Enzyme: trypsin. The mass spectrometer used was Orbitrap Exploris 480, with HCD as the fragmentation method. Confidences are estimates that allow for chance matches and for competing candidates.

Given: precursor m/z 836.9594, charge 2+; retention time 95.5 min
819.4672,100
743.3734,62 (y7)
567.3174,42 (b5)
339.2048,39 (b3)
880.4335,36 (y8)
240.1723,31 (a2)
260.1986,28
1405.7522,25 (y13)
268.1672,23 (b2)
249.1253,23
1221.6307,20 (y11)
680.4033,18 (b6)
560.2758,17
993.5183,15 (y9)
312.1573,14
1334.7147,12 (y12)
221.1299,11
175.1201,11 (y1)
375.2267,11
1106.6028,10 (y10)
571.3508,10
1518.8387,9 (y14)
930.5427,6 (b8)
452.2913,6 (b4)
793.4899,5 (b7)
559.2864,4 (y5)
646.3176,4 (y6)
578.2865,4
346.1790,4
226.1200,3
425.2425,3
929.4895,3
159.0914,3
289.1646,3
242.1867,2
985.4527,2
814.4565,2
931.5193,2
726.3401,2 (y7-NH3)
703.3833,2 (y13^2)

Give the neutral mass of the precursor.
Neutral mass = 2 × (m/z − 1.00728) = 1671.904 Da.

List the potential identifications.
[Carbamidomethyl]-PLAIDLLHPSPASER (highly likely, 90%)

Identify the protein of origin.
40S ribosomal protein S27 (RpS27, Q5UAL6), residues 2 to 16.

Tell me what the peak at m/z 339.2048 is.
m/z 339.2048 is assigned as b3, that is, the first 3 residues (PLA), charge 1+.

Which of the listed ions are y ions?
y1, y5, y6, y7, y8, y9, y10, y11, y12, y13 and y14.